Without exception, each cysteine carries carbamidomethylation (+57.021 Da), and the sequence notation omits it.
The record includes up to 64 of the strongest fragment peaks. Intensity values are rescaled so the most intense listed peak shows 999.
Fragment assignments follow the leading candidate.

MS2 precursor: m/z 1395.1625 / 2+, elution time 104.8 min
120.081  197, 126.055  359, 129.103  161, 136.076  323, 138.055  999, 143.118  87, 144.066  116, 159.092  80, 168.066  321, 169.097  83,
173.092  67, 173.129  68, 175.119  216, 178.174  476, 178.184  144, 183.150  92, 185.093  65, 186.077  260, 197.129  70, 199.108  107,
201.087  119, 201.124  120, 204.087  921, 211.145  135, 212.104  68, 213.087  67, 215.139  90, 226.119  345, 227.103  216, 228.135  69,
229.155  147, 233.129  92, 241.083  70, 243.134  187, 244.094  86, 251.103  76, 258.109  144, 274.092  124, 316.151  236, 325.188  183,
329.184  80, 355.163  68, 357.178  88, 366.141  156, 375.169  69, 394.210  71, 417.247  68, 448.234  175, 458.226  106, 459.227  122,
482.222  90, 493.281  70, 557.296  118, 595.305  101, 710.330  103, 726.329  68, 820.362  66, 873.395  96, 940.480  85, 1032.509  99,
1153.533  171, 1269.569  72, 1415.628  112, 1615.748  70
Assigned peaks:
imm(Y) 136.076
imm(F) 120.081
y1-H2O 129.103
y2-NH3 229.155
b2 201.124
b5 557.296
b4 458.226
b3 329.184
a2 173.129
y4 417.247
Sequences that fit:
1) SIQEVLVEMTDGGVDYSFECIGNVK (tentative)

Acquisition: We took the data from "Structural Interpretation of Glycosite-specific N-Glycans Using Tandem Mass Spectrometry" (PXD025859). Experimental condition: organism: Mus musculus; material: brain; treatment: untreated; extract: MAX glycopeptide enrichment. Proteins were subjected to digestion with trypsin. Fragment spectra were generated by HCD and measured on Orbitrap Fusion Lumos.